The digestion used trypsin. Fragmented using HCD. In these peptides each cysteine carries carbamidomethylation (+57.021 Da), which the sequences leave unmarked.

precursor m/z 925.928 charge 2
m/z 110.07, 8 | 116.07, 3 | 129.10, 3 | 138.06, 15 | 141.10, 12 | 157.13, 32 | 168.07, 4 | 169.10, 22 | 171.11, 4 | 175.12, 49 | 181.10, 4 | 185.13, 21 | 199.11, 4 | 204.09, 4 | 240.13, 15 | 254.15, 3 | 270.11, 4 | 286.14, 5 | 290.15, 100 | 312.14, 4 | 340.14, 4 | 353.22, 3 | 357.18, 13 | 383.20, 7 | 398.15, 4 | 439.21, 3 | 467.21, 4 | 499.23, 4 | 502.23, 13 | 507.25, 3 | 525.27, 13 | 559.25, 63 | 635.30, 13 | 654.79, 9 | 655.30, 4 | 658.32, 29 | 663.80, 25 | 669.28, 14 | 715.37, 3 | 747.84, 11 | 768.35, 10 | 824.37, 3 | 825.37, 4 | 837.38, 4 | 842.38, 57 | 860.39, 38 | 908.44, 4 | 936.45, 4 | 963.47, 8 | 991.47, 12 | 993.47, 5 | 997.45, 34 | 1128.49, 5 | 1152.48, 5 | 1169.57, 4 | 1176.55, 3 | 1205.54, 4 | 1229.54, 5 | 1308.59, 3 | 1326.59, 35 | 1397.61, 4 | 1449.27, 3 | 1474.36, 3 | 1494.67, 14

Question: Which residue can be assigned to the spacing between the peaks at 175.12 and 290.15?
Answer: Difference 115.03, in line with aspartate (D) (residue mass 115.03).

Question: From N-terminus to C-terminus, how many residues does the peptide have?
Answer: 17 residues in total.

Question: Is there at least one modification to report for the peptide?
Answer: Yes, the peptide bears oxidation on W11.

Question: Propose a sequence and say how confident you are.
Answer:
1. ALGDPAPTMHW[+15.9949]VGPDDR (confident)

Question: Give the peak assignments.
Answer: 110.07 (H immonium) | 141.10 (int PA-CO) | 157.13 (a2+) | 169.10 (int PA) | 171.11 (int LG) | 175.12 (y1+) | 181.10 (int PT-H2O) | 185.13 (b2+) | 199.11 (int PT) | 254.15 (int VGP) | 270.11 (int GDP) | 286.14 (int LGD) | 290.15 (y2+) | 340.14 (int HW[+15.9949]) | 357.18 (b4+) | 439.21 (int HW[+15.9949]V) | 467.21 (int PTMH) | 499.23 (y8++) | 502.23 (y4+) | 525.27 (b6+) | 559.25 (y5+) | 635.30 (int PAPTMH) | 654.79 (y11-H2O++) | 658.32 (y6+) | 663.80 (y11++) | 669.28 (int PTMHW[+15.9949]) | 747.84 (y13++) | 768.35 (int PTMHW[+15.9949]V) | 842.38 (y7-H2O+) | 860.39 (y7+) | 963.47 (a10+) | 991.47 (b10+) | 997.45 (y8+) | 1128.49 (y9+) | 1229.54 (y10+) | 1308.59 (y11-H2O+) | 1326.59 (y11+) | 1494.67 (y13+)

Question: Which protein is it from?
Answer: Leucine-rich repeat and fibronectin type-III domain-containing protein 4 (LRFN4, Q6PJG9), residues 304 to 320.